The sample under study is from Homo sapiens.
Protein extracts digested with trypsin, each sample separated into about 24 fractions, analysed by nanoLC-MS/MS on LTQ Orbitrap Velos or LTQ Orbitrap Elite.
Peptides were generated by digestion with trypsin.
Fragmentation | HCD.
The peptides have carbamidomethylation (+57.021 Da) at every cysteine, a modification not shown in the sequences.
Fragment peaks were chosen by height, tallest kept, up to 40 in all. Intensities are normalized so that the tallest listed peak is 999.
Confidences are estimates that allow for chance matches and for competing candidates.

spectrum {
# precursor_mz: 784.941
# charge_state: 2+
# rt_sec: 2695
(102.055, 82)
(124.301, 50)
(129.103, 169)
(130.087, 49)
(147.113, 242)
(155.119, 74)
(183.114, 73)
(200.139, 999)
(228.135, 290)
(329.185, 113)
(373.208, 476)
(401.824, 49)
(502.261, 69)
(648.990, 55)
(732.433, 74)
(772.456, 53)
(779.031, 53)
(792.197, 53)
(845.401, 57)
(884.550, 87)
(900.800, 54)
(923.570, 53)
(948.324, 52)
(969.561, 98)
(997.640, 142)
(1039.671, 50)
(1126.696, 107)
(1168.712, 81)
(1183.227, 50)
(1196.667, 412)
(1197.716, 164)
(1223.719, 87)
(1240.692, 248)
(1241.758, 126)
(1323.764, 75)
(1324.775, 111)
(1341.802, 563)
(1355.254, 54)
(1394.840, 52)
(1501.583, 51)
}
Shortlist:
1. NITNELLRIEPEK (0.90)
Molecular formula: C68H117N19O23; Share of listed intensity explained: 53%; Cleavages seen: 4 of 12; Protein: Periplakin (PPL, O60437); Location: 551-563; Species: Homo sapiens; Precursor neutral mass: 1567.867 Da
Fragment assignments: E immonium at 102.055, y1-18 at 129.103, y1-17 at 130.087, y1 at 147.113, a2 at 200.139, b2 at 228.135, b3 at 329.185, y3 at 373.208, b10 at 1196.667, y10 at 1240.692